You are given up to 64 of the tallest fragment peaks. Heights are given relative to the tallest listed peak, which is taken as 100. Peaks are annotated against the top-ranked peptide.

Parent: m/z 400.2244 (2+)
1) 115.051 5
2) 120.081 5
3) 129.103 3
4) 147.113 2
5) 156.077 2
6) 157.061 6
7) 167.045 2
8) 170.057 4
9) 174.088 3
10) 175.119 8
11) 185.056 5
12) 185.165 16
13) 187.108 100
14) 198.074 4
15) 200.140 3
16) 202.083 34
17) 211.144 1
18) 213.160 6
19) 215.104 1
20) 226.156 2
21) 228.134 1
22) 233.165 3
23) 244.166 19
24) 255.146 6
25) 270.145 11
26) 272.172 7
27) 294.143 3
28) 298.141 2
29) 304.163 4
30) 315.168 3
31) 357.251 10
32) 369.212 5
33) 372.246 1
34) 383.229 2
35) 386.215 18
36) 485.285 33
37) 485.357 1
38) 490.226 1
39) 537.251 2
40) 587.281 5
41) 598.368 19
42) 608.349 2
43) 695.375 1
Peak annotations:
ion	m/z
y1 +R	175.119
y2 +P	272.172
y3 +N	386.215
y4 +V	485.285
y5 +I	598.368
b2 +SN	202.083
b3 +I	315.168
y2-NH3	255.146
b2-NH3	185.056
b3-NH3	298.141
a2	174.088
ID: SNIVNPR (very strong)
Mods: none; Chemical formula: C33H58N12O11; Calculated monoisotopic mass: 798.4348 Da; Cleavages seen: 5 of 6; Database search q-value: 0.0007; Source protein: MI domain-containing protein (AXG93_960s1220, A0A176VG49); Taxon: Marchantia polymorpha; Stretches of unproven order: S1-N2

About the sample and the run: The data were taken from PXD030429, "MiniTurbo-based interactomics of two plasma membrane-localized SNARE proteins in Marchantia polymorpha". The origin of the sample is Marchantia polymorpha. Protein digestion was performed with trypsin. The mass spectrometer used was Q Exactive, with HCD as the fragmentation method.